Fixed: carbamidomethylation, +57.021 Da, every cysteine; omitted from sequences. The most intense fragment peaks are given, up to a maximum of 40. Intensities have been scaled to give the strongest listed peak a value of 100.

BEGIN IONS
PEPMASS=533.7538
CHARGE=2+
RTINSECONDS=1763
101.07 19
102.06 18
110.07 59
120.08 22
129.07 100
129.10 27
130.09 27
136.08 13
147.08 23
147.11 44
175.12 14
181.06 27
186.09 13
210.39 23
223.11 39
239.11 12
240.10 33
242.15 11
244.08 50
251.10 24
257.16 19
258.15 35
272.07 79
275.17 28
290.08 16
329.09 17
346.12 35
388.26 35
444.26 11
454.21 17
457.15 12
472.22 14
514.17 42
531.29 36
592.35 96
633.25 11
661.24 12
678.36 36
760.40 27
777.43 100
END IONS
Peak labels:
* 101.07 = immonium Q
* 102.06 = a1
* 120.08 = immonium F
* 129.10 = y1-H2O
* 130.09 = y1-NH3
* 147.11 = y1
* 186.09 = internal-GQ
* 242.15 = internal-IQ
* 257.16 = y2-H2O
* 258.15 = y2-NH3
* 272.07 = b2-H2O
* 275.17 = y2
* 290.08 = b2
* 329.09 = b3-H2O
* 346.12 = internal-CGQ
* 388.26 = y3
* 457.15 = b4-H2O
* 514.17 = b5-H2O
* 592.35 = y5
* 661.24 = b6-H2O
* 760.40 = y7-NH3
* 777.43 = y7
ID: ECGQGFIQK (0.50); else ECGQGFLQK (0.50)
The I/L forms fit the peaks equally well.
Precursor neutral mass: 1065.493 Da

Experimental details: Species: Homo sapiens. Experimental condition: strain: U2OS; material: cells; method: Q Exactive HF. Digestion: trypsin. The peptide ions were fragmented by HCD.